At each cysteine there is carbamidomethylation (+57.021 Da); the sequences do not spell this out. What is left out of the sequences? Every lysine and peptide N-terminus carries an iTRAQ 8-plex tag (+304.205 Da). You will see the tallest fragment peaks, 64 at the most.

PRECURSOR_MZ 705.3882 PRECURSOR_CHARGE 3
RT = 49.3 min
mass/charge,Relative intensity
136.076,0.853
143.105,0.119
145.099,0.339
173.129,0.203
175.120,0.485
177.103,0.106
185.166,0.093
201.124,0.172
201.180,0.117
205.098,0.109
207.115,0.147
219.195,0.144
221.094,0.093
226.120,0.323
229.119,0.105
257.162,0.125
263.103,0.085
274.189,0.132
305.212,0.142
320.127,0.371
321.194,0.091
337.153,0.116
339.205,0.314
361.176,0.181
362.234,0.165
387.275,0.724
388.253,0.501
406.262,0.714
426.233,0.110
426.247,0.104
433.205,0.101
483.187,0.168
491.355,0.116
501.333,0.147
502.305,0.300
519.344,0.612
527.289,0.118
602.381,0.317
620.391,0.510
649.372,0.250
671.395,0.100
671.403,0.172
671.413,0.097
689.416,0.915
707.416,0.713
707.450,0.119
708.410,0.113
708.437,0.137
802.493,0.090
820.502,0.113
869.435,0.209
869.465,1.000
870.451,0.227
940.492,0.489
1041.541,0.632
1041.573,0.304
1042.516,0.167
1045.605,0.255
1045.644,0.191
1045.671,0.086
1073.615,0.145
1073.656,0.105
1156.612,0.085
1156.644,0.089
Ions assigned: immonium Y 136.076; int(SL-CO) 173.129; y1+ 175.120; int(GF-CO) 177.103; int(SL) 201.124; int(GF) 205.098; int(YG) 221.094; int(DL) 229.119; y2-NH3+ 257.162; int(FD) 263.103; y2+ 274.189; tag ion 305.212; int(GFD) 320.127; y3+ 387.275; b1+ 406.262; int(YGFD) 483.187; a2+ 491.355; b2-H2O+ 501.333; y4+ 502.305; b2+ 519.344; b3-H2O+ 602.381; b3+ 620.391; y5+ 649.372; b4-H2O+ 689.416; b4+ 707.416; b5-H2O+ 802.493; b5+ 820.502; y7+ 869.465; y8+ 940.492; y9+ 1041.541; b8+ 1073.615; b9-H2O+ 1156.644
Proposed sequence: TLTSLN[-17.0265]GVTAYGFDLVR
Confidence: medium, 70%
Measured neutral mass: 2113.143 Da

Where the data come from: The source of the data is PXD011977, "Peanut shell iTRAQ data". organism=Arachis hypogaea. Recorded for this sample: run type: fraction series; material: shell; extract: high-pH reversed-phase peptide fraction; itraq channels: mixed treatment conditions. Proteins were proteolysed with trypsin. Instrument | TripleTOF 5600.